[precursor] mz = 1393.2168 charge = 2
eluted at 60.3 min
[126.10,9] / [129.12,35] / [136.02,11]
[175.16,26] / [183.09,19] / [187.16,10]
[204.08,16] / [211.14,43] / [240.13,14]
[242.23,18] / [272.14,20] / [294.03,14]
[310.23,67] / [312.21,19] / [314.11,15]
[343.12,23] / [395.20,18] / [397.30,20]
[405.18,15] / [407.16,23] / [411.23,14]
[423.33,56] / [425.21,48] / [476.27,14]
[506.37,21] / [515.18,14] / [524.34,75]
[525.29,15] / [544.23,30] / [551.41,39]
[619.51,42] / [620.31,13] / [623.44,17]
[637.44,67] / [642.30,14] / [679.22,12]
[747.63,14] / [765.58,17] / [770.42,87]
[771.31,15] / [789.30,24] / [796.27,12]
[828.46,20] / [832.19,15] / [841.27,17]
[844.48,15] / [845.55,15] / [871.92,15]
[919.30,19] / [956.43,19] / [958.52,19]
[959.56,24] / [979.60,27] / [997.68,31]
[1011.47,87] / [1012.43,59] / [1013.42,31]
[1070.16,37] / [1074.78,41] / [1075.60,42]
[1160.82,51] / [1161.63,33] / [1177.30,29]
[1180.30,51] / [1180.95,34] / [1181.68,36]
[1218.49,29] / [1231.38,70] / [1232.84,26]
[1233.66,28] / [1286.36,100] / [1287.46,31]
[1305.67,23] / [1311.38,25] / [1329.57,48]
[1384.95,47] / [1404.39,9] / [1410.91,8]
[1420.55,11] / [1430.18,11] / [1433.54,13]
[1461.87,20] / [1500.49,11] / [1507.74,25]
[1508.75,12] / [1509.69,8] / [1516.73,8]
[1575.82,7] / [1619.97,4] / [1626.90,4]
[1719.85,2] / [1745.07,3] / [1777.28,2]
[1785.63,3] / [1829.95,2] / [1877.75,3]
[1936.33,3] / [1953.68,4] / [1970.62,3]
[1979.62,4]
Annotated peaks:
544.23 y4
770.42 y6 +PE
956.43 y8 +GE
1070.16 y9 +N
1233.66 y10 +Y
1719.85 y15
1286.36 y23 2+
312.21 b3 +LTP
425.21 b4 +L
524.34 b5 +V
637.44 b6 +L
765.58 b7 +K
1829.95 b17
129.12 y1-H2O
294.03 b3-H2O
506.37 b5-H2O
619.51 b6-H2O
747.63 b7-H2O
844.48 b8-H2O
187.16 a2
397.30 a4
407.16 y3 or b4-H2O
1180.95 b11 or y21 2+
136.02 Imm-Y
525.29 b5 iso1
620.31 b6-H2O iso1
771.31 y6 iso1
Likeliest peptide: LTPLVLKPFGNSVSVYNGEPEHMEK
ID confidence: confident, 99%
Calculated mass: 2784.4157 Da
Mass error: +1.2 ppm
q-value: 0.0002

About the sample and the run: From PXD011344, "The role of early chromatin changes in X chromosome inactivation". The biological source of the sample is Mus musculus. The sample: strain: TX1072 female embryonic stem cell line or derived clone; material: embryonic stem cell nuclear extract; extract: anti-FLAG immunoprecipitation, on-bead digest. Proteolysis was carried out with trypsin. For these measurements the instrument was Orbitrap Fusion and fragmentation was done by HCD. Fragments were measured at unit resolution, so match them within 0.5 m/z.